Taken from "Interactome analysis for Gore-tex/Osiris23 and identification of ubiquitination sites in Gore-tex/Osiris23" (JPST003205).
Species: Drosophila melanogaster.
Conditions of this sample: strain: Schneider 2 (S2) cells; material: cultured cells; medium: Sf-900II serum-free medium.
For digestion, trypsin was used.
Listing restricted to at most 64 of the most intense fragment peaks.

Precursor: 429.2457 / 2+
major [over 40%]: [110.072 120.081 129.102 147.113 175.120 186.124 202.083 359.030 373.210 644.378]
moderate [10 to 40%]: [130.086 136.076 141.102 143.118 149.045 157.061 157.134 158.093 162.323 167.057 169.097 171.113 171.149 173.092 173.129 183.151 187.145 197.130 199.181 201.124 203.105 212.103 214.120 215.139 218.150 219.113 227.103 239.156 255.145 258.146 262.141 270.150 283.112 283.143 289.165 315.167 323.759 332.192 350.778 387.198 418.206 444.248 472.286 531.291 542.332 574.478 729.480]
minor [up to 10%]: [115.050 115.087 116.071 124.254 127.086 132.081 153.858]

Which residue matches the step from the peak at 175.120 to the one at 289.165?
It works out to 114.045, which fits asparagine (N) (residue mass 114.043).

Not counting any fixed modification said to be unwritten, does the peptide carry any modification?
Negative.

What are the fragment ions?
175.120,y1
289.165,y2
418.206,y3
531.291,y4
644.378,y5
214.120,b2
158.093,y1-NH3
186.124,a2

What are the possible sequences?
1. NVLIENR 98%

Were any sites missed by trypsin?
Missed cleavages: none.